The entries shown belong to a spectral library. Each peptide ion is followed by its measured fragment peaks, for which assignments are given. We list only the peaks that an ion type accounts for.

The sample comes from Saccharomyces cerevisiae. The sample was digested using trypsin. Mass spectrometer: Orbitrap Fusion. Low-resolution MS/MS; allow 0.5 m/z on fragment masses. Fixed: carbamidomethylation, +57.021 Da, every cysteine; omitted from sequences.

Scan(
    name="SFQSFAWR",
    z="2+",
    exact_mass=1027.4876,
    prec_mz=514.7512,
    mz_array=[175.12, 207.10, 235.08, 343.22, 361.23, 363.17, 432.22, 505.96, 666.41, 667.43, 794.46, 795.40],
    intensity_array=[7, 29, 10, 8, 15, 9, 25, 100, 28, 8, 28, 12],
    ann=["y1", "a2", "b2", "y2-H2O", "y2", "b3", "y3", "prec-H2O(2+)", "y5", "y5+i", "y6", "y6+i"]
)
ID confidence: near certain, 99%

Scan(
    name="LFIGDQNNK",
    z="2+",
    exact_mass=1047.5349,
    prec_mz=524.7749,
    mz_array=[233.23, 261.19, 374.28, 375.19, 394.84, 515.50, 618.41, 674.51, 675.32, 676.38, 788.45, 789.43],
    intensity_array=[43, 58, 13, 9, 28, 50, 11, 5, 70, 15, 100, 30],
    ann=["a2", "y2 or b2", "b3", "y3", "y7(2+)", "prec-H2O(2+)", "y5", "b6", "y6", "y6+i", "y7", "y7+i"]
)
ID confidence: near certain, 98%